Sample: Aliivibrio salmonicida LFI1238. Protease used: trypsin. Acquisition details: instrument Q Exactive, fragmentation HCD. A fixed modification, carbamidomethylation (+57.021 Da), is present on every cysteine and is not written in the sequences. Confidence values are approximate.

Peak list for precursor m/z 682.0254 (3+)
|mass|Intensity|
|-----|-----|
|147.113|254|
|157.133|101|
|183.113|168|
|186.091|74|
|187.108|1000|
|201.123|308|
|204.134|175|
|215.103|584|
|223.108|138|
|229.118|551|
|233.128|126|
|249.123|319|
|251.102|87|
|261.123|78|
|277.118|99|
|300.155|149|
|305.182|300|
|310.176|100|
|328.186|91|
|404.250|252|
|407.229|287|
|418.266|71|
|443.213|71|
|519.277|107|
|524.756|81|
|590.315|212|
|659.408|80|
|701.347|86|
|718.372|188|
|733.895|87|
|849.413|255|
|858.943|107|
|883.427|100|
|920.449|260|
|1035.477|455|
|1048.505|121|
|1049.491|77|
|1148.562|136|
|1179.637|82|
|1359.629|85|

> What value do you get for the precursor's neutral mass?
2043.054 Da, i.e. (m/z − 1.00728) × 3.

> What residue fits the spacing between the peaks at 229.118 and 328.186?
Between the peaks lies a gap of 99.068, matching valine (V), for which the residue mass is 99.068.

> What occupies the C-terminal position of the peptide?
Lysine, i.e. K.

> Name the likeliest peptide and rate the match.
IDVSYSSLNYKDGLAITGK - confident

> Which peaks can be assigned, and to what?
y1 (147.11), y2 (204.13), y3 (305.18), y4 (418.27), y7 (659.41), y11 (1179.64), y14++ (733.90), y16++ (858.94), b2 (229.12), b3 (328.19), y2-NH3 (187.11), b3-H2O (310.18), a2 (201.12), internal SY-CO (223.11), internal SY (251.10)
Another precursor seems to contribute: DVIDAMQADSGIK/2 at m/z 681.83, with b2 (215.10), y4 (404.25), b4 (443.21), y5 (519.28), y6 (590.32), y7 (718.37), y8 (849.41), y9 (920.45), y10 (1035.48), y11 (1148.56)